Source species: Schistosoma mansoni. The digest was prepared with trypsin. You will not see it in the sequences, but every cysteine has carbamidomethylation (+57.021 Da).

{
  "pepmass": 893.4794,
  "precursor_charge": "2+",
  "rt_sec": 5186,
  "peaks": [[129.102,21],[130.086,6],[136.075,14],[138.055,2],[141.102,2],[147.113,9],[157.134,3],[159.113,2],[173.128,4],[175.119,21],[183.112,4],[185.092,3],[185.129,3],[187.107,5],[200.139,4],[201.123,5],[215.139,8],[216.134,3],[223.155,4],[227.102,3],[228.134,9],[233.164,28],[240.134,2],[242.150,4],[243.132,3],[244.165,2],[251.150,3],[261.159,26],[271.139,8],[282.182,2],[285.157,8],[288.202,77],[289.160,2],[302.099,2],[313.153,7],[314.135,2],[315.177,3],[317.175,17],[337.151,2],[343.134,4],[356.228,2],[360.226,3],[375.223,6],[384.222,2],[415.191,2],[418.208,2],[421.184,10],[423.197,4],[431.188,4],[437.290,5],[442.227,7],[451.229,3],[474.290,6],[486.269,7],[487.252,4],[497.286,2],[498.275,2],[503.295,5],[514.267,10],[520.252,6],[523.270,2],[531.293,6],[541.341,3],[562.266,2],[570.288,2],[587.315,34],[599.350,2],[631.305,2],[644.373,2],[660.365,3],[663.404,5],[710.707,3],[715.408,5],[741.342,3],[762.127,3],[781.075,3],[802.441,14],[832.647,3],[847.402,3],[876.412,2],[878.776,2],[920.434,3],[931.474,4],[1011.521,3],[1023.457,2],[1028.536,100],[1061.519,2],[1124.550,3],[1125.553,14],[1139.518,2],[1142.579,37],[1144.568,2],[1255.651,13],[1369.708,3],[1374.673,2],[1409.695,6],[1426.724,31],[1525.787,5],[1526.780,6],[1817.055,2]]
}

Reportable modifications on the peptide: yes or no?
No reportable modification.

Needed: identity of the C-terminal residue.
Arginine, i.e. R.

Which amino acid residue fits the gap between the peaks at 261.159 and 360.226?
The separation is 99.067, consistent with valine (V) at residue mass 99.068.

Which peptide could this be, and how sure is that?
#1 IFVGNLNPESKPSDLR: 99%

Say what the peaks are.
y1 (175.119); internal PS (185.092); internal NL-28 (200.139); internal SK (216.134); internal PE (227.102); internal NL (228.134); a2 (233.164); b2 (261.159); internal VGN (271.139); internal GNL (285.157); y2 (288.202); internal PES (314.135); b3 (360.226); internal VGNL (384.222); internal FVGN (418.208); internal PESK (442.227); a5 (503.295); b5-17 (514.267); b5 (531.293); y5-17 (570.288); y5 (587.315); b6 (644.373); y6 (715.408); y7 (802.441); y8 (931.474); y9-17 (1011.521); y9 (1028.536); y10-17 (1125.553); y10 (1142.579); y11 (1255.651); y12 (1369.708); y13-17 (1409.695); y13 (1426.724); y14 (1525.787); y14 13C (1526.780)

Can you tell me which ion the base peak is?
m/z 1028.536 is assigned as y9, that is, the last 9 residues (PESKPSDLR), charge 1+.

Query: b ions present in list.
b2, b3, b5 and b6.